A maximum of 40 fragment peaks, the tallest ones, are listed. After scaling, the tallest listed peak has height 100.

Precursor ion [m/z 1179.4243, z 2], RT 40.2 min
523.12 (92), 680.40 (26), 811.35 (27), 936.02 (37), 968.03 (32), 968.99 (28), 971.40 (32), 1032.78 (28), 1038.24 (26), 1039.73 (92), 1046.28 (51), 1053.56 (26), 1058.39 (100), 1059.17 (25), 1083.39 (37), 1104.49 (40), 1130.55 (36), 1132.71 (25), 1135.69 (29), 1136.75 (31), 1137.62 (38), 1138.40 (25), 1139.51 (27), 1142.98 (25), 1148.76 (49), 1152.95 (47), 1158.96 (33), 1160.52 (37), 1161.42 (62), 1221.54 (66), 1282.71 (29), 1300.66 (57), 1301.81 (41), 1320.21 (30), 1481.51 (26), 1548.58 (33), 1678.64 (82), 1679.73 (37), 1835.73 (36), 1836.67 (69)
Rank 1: [Acetyl]-TTC[Carbamidomethyl]FQPTC[Carbamidomethyl]VYSC[Carbamidomethyl]C[Carbamidomethyl]QPSC[Carbamidomethyl]C[Carbamidomethyl] (less likely)
Assignments:
523.12 92 y4
680.40 26 b5
811.35 27 y6
936.02 37 ?
968.03 32 ?
968.99 28 ?
971.40 32 y7
1032.78 28 ?
1038.24 26 ?
1039.73 92 ?
1046.28 51 ?
1053.56 26 ?
1058.39 100 y8
1059.17 25 ?
1083.39 37 ?
1104.49 40 ?
1130.55 36 ?
1132.71 25 ?
1135.69 29 ?
1136.75 31 ?
1137.62 38 b9
1138.40 25 ?
1139.51 27 ?
1142.98 25 ?
1148.76 49 ?
1152.95 47 ?
1158.96 33 ?
1160.52 37 ?
1161.42 62 ?
1221.54 66 y9
1282.71 29 b10-H2O
1300.66 57 b10
1301.81 41 b10 M+1
1320.21 30 ?
1481.51 26 ?
1548.58 33 ?
1678.64 82 y13
1679.73 37 y13 M+1
1835.73 36 b14
1836.67 69 ?

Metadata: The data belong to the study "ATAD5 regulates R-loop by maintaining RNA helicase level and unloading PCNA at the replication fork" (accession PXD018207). Source species: Homo sapiens. The sample: strain: HEK293T; material: nuclear extract; extract: Strep-Tactin pull-down. The protease here was trypsin. The instrument in this experiment was Orbitrap Fusion Lumos; ions were fragmented by CID. Fragment tolerance: 0.5 m/z.